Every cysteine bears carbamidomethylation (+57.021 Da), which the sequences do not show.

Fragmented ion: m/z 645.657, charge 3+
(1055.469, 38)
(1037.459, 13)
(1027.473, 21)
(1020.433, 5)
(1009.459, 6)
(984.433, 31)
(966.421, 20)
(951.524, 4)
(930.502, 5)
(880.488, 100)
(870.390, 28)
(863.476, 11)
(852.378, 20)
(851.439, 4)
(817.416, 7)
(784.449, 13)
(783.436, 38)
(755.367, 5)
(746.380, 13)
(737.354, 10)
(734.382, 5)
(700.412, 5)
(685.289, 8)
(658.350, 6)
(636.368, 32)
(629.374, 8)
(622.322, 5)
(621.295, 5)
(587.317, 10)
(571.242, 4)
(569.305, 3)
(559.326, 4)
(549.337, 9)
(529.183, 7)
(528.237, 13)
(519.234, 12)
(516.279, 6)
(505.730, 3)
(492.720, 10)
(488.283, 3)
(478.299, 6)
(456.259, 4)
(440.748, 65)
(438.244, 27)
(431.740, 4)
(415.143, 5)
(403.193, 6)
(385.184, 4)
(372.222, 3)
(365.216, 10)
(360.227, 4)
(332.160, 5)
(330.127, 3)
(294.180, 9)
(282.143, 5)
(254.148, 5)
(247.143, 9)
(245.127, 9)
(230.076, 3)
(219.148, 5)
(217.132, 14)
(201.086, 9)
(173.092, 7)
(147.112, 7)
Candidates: {"EAVRPSDDNAPFSALAFK": 0.99}
PTMs: none
Chemical formula: C86H131N23O28
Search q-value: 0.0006
Precursor neutral mass: 1933.949 Da
Interpreted peaks:
(1055.469, 38) (b(10))
(1037.459, 13) (b(10)-H2O)
(1027.473, 21) (a(10))
(1020.433, 5) (unassigned)
(1009.459, 6) (unassigned)
(984.433, 31) (b(9))
(966.421, 20) (b(9)-H2O)
(951.524, 4) (y(9))
(930.502, 5) (unassigned)
(880.488, 100) (y(8))
(870.390, 28) (b(8))
(863.476, 11) (unassigned)
(852.378, 20) (b(8)-H2O)
(851.439, 4) (unassigned)
(817.416, 7) (unassigned)
(784.449, 13) (unassigned)
(783.436, 38) (y(7))
(755.367, 5) (b(7))
(746.380, 13) (unassigned)
(737.354, 10) (b(7)-H2O)
(734.382, 5) (unassigned)
(700.412, 5) (unassigned)
(685.289, 8) (unassigned)
(658.350, 6) (unassigned)
(636.368, 32) (y(6))
(629.374, 8) (unassigned)
(622.322, 5) (b(6)-H2O)
(621.295, 5) (unassigned)
(587.317, 10) (int. PFSALA)
(571.242, 4) (unassigned)
(569.305, 3) (unassigned)
(559.326, 4) (unassigned)
(549.337, 9) (y(5))
(529.183, 7) (int. PSDDN)
(528.237, 13) (b(10)²⁺)
(519.234, 12) (b(10)-H2O²⁺)
(516.279, 6) (int. PFSAL)
(505.730, 3) (unassigned)
(492.720, 10) (b(9)²⁺)
(488.283, 3) (unassigned)
(478.299, 6) (y(4))
(456.259, 4) (b(4))
(440.748, 65) (y(8)²⁺)
(438.244, 27) (b(4)-H2O)
(431.740, 4) (y(8)-H2O²⁺)
(415.143, 5) (int. PSDD)
(403.193, 6) (int. APFS)
(385.184, 4) (unassigned)
(372.222, 3) (unassigned)
(365.216, 10) (y(3))
(360.227, 4) (unassigned)
(332.160, 5) (int. PFS)
(330.127, 3) (unassigned)
(294.180, 9) (y(2))
(282.143, 5) (b(3)-H2O)
(254.148, 5) (unassigned)
(247.143, 9) (unassigned)
(245.127, 9) (int. PF)
(230.076, 3) (int. DN)
(219.148, 5) (unassigned)
(217.132, 14) (int. PF-CO)
(201.086, 9) (b(2))
(173.092, 7) (a(2))
(147.112, 7) (y(1))

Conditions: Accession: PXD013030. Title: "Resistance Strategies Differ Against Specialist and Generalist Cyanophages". Experimental condition: organism: Synechococcus; treatment: cyanophage infection. Digestion of the proteins employed trypsin. Fragmentation by HCD; spectra measured on Q Exactive.